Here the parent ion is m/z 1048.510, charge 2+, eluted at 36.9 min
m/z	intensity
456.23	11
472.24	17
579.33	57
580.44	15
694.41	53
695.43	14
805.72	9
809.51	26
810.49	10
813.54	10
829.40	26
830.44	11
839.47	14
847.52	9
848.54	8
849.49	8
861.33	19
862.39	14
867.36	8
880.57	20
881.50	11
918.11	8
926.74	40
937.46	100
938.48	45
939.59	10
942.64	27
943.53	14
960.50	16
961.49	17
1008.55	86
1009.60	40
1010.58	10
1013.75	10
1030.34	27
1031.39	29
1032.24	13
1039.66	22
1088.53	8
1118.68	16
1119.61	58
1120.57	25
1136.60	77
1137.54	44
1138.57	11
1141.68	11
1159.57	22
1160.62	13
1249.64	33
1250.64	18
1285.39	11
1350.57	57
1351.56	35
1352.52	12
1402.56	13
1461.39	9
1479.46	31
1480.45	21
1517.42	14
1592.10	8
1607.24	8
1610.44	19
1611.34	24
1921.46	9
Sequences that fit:
1) LMLQMETIQAGADDFKER [confident, 99%]
PTMs: none
Taxon: Rattus norvegicus
Precursor neutral mass: 2095.005 Da
Stretches of unproven order: L1-M2, L3-E6, F15-E17
Fragment ions:
| m/z | ion |
|---|---|
| 579.33 | y4 |
| 694.41 | y5 |
| 809.51 | y6 |
| 880.57 | y7 |
| 937.46 | y8 |
| 1008.55 | y9 |
| 1136.60 | y10 |
| 1249.64 | y11 |
| 1350.57 | y12 |
| 926.74 | y16++ |
| 847.52 | b7 |
| 960.50 | b8 |
| 1088.53 | b9 |
| 1159.57 | b10 |
| 1402.56 | b13 |
| 961.49 | b17++ |
| 829.40 | b7-H2O |
| 942.64 | b8-H2O |
| 1141.68 | b10-H2O |
| 1039.66 | parent-H2O++ |
| 580.44 | y4 isotope |
| 695.43 | y5 isotope |
| 810.49 | y6 isotope |
| 881.50 | y7 isotope |
| 938.48 | y8 isotope |
| 1009.60 | y9 isotope |
| 1137.54 | y10 isotope |
| 1160.62 | b10 isotope |
| 1250.64 | y11 isotope |
| 1351.56 | y12 isotope |

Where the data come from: Derived from Rattus norvegicus. The proteins underwent trypsin digestion. The instrument used was LTQ Orbitrap Velos. The fragment scans are low resolution (about ±0.5 m/z).